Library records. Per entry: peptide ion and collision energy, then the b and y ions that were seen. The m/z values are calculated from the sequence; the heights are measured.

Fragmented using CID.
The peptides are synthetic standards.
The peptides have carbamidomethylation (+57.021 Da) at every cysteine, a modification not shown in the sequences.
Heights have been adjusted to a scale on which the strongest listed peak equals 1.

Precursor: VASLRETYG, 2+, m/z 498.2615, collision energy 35
171.113;0.160 = b2
239.103;0.300 = y2
258.145;0.050 = b3
340.150;0.030 = y3
371.229;0.020 = b4
379.214;0.050 = b7^2+
413.209;0.190 = y7^2+
448.727;0.090 = y8^2+
460.745;0.790 = b8^2+
469.193;0.060 = y4
527.330;0.080 = b5
625.294;0.180 = y5
656.373;0.080 = b6
738.378;0.110 = y6
757.420;0.540 = b7
825.410;1.000 = y7
896.447;0.110 = y8

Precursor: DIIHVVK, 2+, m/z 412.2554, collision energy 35
147.113;0.120 = y1
229.118;0.230 = b2
246.181;0.080 = y2
289.668;0.010 = b5^2+
298.200;0.090 = y5^2+
342.202;0.030 = b3
345.250;0.090 = y3
354.742;0.300 = y6^2+
479.261;0.060 = b4
482.309;0.380 = y4
578.330;0.130 = b5
595.393;1.000 = y5
677.398;0.250 = b6
708.477;0.010 = y6

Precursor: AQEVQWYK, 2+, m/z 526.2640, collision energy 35
200.103;0.250 = b2
310.176;0.080 = y2
312.661;0.030 = y4^2+
329.146;0.130 = b3
428.214;0.090 = b4
490.745;0.090 = y7^2+
496.255;0.150 = y3
556.273;0.050 = b5
624.314;0.230 = y4
723.382;0.320 = y5
742.352;0.060 = b6
852.425;1.000 = y6
905.415;0.090 = b7

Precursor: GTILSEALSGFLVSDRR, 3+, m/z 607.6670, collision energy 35
272.160;0.030 = b3
385.245;0.070 = b4
472.277;0.030 = b5
475.264;0.070 = y8^2+
518.780;0.070 = y9^2+
575.322;0.100 = y10^2+
601.319;0.010 = b6
610.841;0.010 = y11^2+
672.356;0.010 = b7
675.362;0.230 = y12^2+
718.878;1.000 = y13^2+
775.420;0.760 = y14^2+
785.440;0.020 = b8
823.941;0.010 = b16^2+
831.962;0.270 = y15^2+
872.472;0.020 = b9

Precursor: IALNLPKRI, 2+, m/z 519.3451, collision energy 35
185.128;0.090 = b2
288.203;0.050 = y2
298.213;0.040 = b3
313.721;0.020 = y5^2+
370.742;0.160 = y6^2+
412.255;0.160 = b4
416.298;0.020 = y3
427.285;0.670 = y7^2+
453.798;0.160 = b8^2+
462.803;1.000 = y8^2+
513.351;0.560 = y4
525.340;0.030 = b5
626.435;0.190 = y5
740.478;0.250 = y6
853.562;0.110 = y7
924.599;0.020 = y8

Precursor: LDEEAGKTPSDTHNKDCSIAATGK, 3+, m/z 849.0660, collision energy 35
305.182;0.050 = y3
358.161;0.080 = b3
376.219;0.050 = y4
447.256;0.050 = y5
461.719;0.020 = y9^2+
487.203;0.070 = b4
525.766;0.020 = y10^2+
558.241;0.080 = b5
560.340;0.030 = y6
572.262;0.030 = b11^2+
582.788;0.160 = y11^2+
615.262;0.060 = b6
647.372;0.090 = y7
651.317;0.060 = y12^2+
691.315;0.090 = b13^2+
701.841;1.000 = y13^2+
743.357;0.240 = b7
748.337;0.200 = b14^2+
759.354;0.040 = y14^2+
802.870;0.120 = y15^2+
807.403;0.330 = y8
812.384;0.180 = b15^2+
851.397;0.020 = y16^2+
869.898;0.120 = b16^2+
901.921;0.730 = y17^2+
922.430;0.290 = y9
949.913;0.030 = b17^2+
965.968;0.210 = y18^2+
993.429;0.040 = b18^2+
994.479;0.650 = y19^2+
1028.490;0.020 = b10
1029.997;0.480 = y20^2+
1050.525;0.240 = y10
1085.490;0.100 = b20^2+
1094.519;0.160 = y21^2+
1121.008;0.140 = b21^2+
1143.516;0.590 = b11
1159.040;0.050 = y22^2+
1164.568;0.250 = y11
1171.532;0.140 = b22^2+
1200.043;0.050 = b23^2+
1216.553;0.010 = y23^2+
1244.564;0.030 = b12
1301.627;0.040 = y12
1381.623;0.060 = b13
1402.674;0.030 = y13
1517.701;0.010 = y14

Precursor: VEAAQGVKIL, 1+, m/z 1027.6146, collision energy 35
300.155;0.010 = b3
373.281;0.050 = y3
499.251;0.050 = b5
529.371;0.040 = y5
556.273;0.050 = b6
655.341;0.210 = b7
657.429;0.020 = y6
728.466;0.030 = y7
783.436;0.080 = b8
799.504;0.140 = y8
896.520;1.000 = b9

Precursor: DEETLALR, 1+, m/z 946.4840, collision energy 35
359.240;0.010 = y3
374.119;0.020 = b3
472.324;0.020 = y4
475.167;0.020 = b4
573.372;0.270 = y5
588.251;0.020 = b5
659.288;0.040 = b6
702.414;0.320 = y6
772.372;0.010 = b7
831.457;1.000 = y7

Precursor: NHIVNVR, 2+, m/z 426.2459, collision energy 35
175.119;0.030 = y1
252.109;0.710 = b2
274.187;0.020 = y2
365.193;0.390 = b3
369.224;0.240 = y6^2+
388.230;0.120 = y3
464.262;0.050 = b4
487.299;0.740 = y4
578.305;0.010 = b5
600.383;1.000 = y5
677.373;0.030 = b6
737.442;0.010 = y6

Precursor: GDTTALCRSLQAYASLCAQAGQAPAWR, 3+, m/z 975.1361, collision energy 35
361.198;0.030 = y2
529.288;0.490 = y4
600.325;0.220 = y5
602.293;0.020 = b11^2+
637.812;0.020 = b12^2+
719.303;0.020 = b7
728.384;0.070 = y6
743.865;0.020 = y14^2+
754.862;0.010 = b14^2+
785.405;0.220 = y7
798.378;0.020 = b15^2+
854.920;0.020 = b16^2+
856.442;0.140 = y8
860.915;0.040 = y16^2+
875.404;0.020 = b8
924.944;0.020 = y17^2+
934.935;0.060 = b17^2+
962.436;0.020 = b9
984.501;0.030 = y9
1025.002;0.090 = y19^2+
1034.483;0.080 = b19^2+
1055.538;0.040 = y10
1070.001;0.230 = b20^2+
1075.520;0.020 = b10
1098.512;0.060 = b21^2+
1103.053;0.020 = y20^2+
1162.542;0.340 = b22^2+
1198.060;1.000 = b23^2+
1203.579;0.050 = b11
1215.569;0.060 = y11
1246.586;0.020 = b24^2+
1274.616;0.040 = b12
1282.105;0.110 = b25^2+
1328.653;0.020 = y12
1375.145;0.200 = b26^2+
1376.176;0.150 = y25^2+
1415.685;0.020 = y13
1437.679;0.020 = b13
1508.716;0.030 = b14
1708.832;0.020 = b16

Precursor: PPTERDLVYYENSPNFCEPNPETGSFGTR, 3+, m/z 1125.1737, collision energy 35
333.188;0.020 = y3
425.203;0.020 = b4
476.230;0.020 = y9^2+
480.257;0.030 = y4
567.289;0.040 = y5
581.304;0.020 = b5
581.778;0.060 = y11^2+
617.809;0.030 = b10^2+
624.310;0.140 = y6
682.330;0.070 = b11^2+
696.331;0.110 = b6
725.358;0.220 = y7
726.315;0.080 = y13^2+
739.352;0.020 = b12^2+
782.868;0.070 = b13^2+
799.849;0.020 = y14^2+
809.415;0.070 = b7
854.400;0.030 = y8
888.415;0.100 = b15^2+
905.397;0.370 = y16^2+
908.484;0.260 = b8
948.913;0.180 = y17^2+
951.453;0.570 = y9
961.950;0.080 = b16^2+
1005.934;0.050 = y18^2+
1041.965;0.040 = b17^2+
1065.496;0.060 = y10
1070.455;0.050 = y19^2+
1071.547;0.200 = b9
1106.486;0.460 = b18^2+
1151.987;0.010 = y20^2+
1155.013;0.030 = b19^2+
1162.549;1.000 = y11
1212.034;0.310 = b20^2+
1233.519;0.080 = y21^2+
1234.610;0.130 = b10
1260.560;0.020 = b21^2+
1291.591;0.170 = y12
1325.082;0.090 = b22^2+
1363.653;0.110 = b11
1375.606;0.040 = b23^2+
1404.116;0.020 = b24^2+
1447.632;0.020 = b25^2+
1451.622;0.190 = y13
1475.159;0.050 = y25^2+
1477.696;0.110 = b12
1521.167;0.010 = b26^2+
1549.677;0.020 = b27^2+
1564.728;0.160 = b13
1598.690;0.060 = y14
1600.201;0.070 = b28^2+
1638.731;0.030 = y28^2+
1712.733;0.030 = y15
1775.823;0.020 = b15
1809.786;0.110 = y16
1896.818;0.030 = y17
1922.892;0.010 = b16

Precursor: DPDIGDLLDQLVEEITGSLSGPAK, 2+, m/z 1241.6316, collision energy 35
372.224;0.060 = y4
441.198;0.050 = b4
459.256;0.170 = y5
498.219;0.080 = b5
572.340;0.130 = y6
594.809;0.020 = y12^2+
613.246;0.080 = b6
644.343;0.030 = y13^2+
659.372;0.150 = y7
716.394;0.340 = y8
726.330;0.190 = b7
764.914;0.010 = y15^2+
817.441;0.710 = y9
822.428;0.040 = y16^2+
839.415;0.360 = b8
878.970;0.020 = y17^2+
930.525;0.400 = y10
935.512;0.030 = y18^2+
954.441;0.170 = b9
993.026;0.040 = y19^2+
1021.536;0.040 = y20^2+
1059.568;0.590 = y11
1078.078;0.070 = y21^2+
1082.500;0.250 = b10
1135.592;0.050 = y22^2+
1184.118;0.110 = y23^2+
1188.611;1.000 = y12
1195.584;0.580 = b11
1287.679;0.760 = y13
1294.652;0.520 = b12
1400.763;0.420 = y14
1423.695;0.290 = b13
1528.822;0.320 = y15
1552.738;0.290 = b14
1643.849;0.680 = y16
1665.822;0.410 = b15
1756.933;0.310 = y17
1766.870;0.240 = b16
1823.891;0.080 = b17
1870.017;0.120 = y18
1910.923;0.090 = b18
1985.044;0.040 = y19

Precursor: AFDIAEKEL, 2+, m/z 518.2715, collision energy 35
219.113;0.240 = b2
261.145;0.070 = y2
334.140;0.480 = b3
388.203;0.020 = b7^2+
389.239;0.250 = y3
409.219;0.030 = y7^2+
447.224;0.380 = b4
452.724;0.460 = b8^2+
482.753;0.060 = y8^2+
589.319;1.000 = y5
647.304;0.240 = b6
702.403;0.250 = y6
775.398;0.190 = b7
817.430;0.720 = y7
904.441;0.810 = b8